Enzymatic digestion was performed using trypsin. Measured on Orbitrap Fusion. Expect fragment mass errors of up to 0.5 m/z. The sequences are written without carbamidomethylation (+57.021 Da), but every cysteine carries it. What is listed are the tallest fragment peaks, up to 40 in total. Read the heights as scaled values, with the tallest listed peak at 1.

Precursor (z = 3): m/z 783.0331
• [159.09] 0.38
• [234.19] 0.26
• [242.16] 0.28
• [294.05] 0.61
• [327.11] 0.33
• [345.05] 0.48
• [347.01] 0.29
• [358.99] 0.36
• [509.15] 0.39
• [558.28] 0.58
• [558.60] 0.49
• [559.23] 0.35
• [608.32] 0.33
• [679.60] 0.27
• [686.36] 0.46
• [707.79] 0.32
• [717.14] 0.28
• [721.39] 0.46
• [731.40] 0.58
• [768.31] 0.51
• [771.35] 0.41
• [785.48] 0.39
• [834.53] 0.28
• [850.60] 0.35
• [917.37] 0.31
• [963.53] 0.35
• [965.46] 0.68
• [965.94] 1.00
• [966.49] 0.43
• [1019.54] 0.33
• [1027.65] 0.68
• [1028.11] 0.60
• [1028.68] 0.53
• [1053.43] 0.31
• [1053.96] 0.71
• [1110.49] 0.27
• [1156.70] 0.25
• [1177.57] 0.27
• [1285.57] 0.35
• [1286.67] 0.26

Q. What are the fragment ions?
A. {"234.19": "y2+ +SK", "721.39": "y6+", "834.53": "y7+ +L", "963.53": "y8+ +E", "1177.57": "y10+ +DV", "768.31": "y13++ +NDE", "1053.43": "y17++", "1110.49": "y18++ +I", "242.16": "b2+ +KI", "1285.57": "b10+", "1286.67": "b10+ iso1"}

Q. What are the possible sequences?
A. KIYDEYNDEDVELTKEESK
How sure: 99%
Other contenders: none in contention